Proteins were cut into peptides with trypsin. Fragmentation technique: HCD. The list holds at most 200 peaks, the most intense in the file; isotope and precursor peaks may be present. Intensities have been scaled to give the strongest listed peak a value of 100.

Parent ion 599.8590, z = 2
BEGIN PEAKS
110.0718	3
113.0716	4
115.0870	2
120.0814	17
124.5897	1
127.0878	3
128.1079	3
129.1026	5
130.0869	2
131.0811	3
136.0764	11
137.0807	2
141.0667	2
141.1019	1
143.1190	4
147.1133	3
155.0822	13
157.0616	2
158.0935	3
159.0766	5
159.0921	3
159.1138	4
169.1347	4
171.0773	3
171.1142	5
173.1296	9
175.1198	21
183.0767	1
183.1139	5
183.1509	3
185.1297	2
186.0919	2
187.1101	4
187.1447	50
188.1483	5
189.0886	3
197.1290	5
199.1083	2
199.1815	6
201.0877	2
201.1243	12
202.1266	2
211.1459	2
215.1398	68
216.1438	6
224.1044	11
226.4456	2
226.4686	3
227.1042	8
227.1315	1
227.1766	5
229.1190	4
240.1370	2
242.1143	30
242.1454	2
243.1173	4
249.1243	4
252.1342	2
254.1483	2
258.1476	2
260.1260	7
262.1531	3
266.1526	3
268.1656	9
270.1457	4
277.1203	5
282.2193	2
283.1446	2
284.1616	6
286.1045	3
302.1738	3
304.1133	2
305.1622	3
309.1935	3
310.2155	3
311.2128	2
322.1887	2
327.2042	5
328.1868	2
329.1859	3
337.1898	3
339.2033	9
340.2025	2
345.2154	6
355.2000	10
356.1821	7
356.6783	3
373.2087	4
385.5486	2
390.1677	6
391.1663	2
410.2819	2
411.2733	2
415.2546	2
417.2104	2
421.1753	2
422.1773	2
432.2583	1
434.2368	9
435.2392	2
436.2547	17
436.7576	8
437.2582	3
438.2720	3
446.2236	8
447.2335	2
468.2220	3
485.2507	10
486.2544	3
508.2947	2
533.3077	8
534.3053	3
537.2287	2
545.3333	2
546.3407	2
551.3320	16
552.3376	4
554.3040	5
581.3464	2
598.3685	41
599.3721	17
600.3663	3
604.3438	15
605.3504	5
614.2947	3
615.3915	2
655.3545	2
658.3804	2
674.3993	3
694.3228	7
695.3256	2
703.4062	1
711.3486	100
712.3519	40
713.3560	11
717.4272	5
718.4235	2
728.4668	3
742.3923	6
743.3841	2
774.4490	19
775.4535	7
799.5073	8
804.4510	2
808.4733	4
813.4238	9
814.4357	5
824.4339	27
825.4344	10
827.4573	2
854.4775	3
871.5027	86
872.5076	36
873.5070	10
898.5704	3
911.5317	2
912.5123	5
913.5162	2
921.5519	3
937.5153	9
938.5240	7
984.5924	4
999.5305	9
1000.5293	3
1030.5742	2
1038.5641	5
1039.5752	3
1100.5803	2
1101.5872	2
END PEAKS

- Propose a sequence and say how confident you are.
  TLIPGLAVATSR (confident)

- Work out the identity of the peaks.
  871.5027: y9
215.1398: b2
187.1447: a2
872.5076: y9+i
242.1143: int ATS-H2O
175.1198: y1
774.4490: y8
436.2547: y9^2
604.3438: y6
873.5070: y9+2i
339.2033: int PGLA
268.1656: int IPG
434.2368: y4
533.3077: y5
436.7576: y9^2+i
260.1260: int ATS
775.4535: y8+i
216.1438: b2+i
197.1290: b2-H2O
605.3504: y6+i
188.1483: a2+i
717.4272: y7
984.5924: y10
243.1173: int ATS-H2O+i
310.2155: b3-H2O
437.2582: y9^2+2i
158.0935: y1-NH3
438.2720: int PGLAV
262.1531: y2
854.4775: y9-NH3
435.2392: y4+i
417.2104: y4-NH3

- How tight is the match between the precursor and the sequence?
  Error in ppm: -3.9 (calculated m/z 599.8613).

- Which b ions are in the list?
  b2.

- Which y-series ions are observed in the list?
  y1, y2, y4, y5, y6, y7, y8, y9 and y10.